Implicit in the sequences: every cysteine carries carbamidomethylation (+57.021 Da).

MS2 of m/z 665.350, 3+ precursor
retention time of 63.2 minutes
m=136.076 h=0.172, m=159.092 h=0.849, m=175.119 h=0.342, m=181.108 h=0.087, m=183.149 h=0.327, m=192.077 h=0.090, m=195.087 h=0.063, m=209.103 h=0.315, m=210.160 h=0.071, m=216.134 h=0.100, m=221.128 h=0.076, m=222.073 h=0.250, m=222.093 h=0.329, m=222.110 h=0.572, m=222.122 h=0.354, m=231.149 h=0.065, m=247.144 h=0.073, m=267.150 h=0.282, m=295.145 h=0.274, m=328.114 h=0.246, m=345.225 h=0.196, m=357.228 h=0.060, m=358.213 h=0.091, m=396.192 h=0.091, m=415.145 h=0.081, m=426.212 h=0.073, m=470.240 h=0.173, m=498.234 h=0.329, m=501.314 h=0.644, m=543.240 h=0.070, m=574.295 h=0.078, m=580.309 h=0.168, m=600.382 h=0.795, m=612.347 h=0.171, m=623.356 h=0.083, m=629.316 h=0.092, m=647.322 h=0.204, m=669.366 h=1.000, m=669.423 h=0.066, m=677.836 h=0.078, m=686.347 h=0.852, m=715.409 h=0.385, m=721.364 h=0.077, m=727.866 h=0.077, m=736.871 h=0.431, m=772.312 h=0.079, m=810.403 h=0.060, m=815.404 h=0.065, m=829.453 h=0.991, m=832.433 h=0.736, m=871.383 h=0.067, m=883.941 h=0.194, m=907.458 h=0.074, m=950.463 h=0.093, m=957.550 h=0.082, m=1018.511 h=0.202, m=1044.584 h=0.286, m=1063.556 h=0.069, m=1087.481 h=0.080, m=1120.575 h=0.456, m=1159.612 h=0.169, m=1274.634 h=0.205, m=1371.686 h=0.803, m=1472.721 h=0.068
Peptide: KVFFTPDDSKNDVGVGLR (prob. 99%)
PTMs: none; Molecular formula: C89H140N24O28; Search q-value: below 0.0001; Source protein: Acid beta-fructofuranosidase (KK1_001611, A0A151SKX1); Organism: Cajanus cajan; Measured neutral mass: 1993.028 Da; Stretches of unproven order: K1-V2, G14-V15, G16-L17
Matched peaks: 175.119 -> y1; 210.160 -> b2-H2O; 216.134 -> int SK; 247.144 -> int VF; 267.150 -> int FF-CO; 295.145 -> int FF; 328.114 -> int PDD; 345.225 -> y3; 357.228 -> b3-H2O; 358.213 -> y7 2+; 396.192 -> int FFT; 415.145 -> int PDDS; 501.314 -> y5; 543.240 -> int PDDSK; 574.295 -> b10-H2O 2+; 580.309 -> y11 2+; 600.382 -> y6; 623.356 -> b5; 677.836 -> y13-NH3 2+; 686.347 -> y13 2+; 715.409 -> y7; 727.866 -> y14-H2O 2+; 736.871 -> y14 2+; 810.403 -> y15 2+; 829.453 -> y8; 883.941 -> y16 2+; 950.463 -> b8; 957.550 -> y9; 1044.584 -> y10; 1159.612 -> y11; 1274.634 -> y12; 1371.686 -> y13

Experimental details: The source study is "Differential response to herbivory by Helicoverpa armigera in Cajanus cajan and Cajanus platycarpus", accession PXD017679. The analysed material came from Cajanus cajan. Recorded for this sample: material: leaf. Cleavage enzyme: trypsin. Note that the instrument was Q Exactive HF.